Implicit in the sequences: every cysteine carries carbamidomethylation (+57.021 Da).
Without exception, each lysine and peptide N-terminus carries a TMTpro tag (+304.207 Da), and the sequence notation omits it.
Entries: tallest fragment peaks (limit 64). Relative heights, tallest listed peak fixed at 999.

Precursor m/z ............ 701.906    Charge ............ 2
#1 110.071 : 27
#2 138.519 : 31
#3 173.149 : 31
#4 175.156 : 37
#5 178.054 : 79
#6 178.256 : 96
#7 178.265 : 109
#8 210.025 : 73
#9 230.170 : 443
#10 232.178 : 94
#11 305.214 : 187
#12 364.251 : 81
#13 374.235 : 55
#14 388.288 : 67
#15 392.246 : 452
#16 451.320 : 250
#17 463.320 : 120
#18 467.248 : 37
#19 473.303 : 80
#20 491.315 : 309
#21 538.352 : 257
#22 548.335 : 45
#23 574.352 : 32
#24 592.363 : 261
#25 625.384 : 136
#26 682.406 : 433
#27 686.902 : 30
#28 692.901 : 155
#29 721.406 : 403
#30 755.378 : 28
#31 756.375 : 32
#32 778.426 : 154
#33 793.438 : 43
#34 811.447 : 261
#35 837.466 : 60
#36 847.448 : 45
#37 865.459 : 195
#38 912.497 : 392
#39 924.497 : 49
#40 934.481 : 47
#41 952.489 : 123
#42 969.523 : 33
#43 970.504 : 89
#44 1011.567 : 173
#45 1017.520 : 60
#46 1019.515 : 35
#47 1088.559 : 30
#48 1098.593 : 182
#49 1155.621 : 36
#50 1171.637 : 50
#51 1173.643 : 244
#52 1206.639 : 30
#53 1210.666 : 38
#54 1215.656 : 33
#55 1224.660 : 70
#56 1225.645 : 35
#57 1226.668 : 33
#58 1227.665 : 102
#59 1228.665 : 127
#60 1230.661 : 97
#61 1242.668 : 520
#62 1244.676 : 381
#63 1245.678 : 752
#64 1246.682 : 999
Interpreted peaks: 451.320 = y1 | 538.352 = y2 | 625.384 = y3 | 682.406 = y4 | 811.447 = y5 | 912.497 = y6 | 1011.567 = y7 | 392.246 = b1 | 491.315 = b2 | 592.363 = b3 | 721.406 = b4 | 778.426 = b5 | 865.459 = b6 | 952.489 = b7 | 793.438 = y5-18 | 473.303 = b2-18 | 574.352 = b3-18 | 847.448 = b6-18 | 934.481 = b7-18 | 364.251 = a1 | 463.320 = a2 | 837.466 = a6 | 924.497 = a7 | 692.901 = precursor-18^2+ | 305.214 = tag ion
Hits:
#1 SVTEGSSK (prob. 99%)
Formula: C47[13C]14H105N11[15N]4O21
Matched intensity: 47%
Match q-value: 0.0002
Precursor neutral mass: 1401.797 Da

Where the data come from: The sample derives from Mus musculus. Sample conditions: material: heart. The peptides result from digestion with trypsin. Fragmentation was carried out by HCD, with Orbitrap Fusion Lumos as the instrument.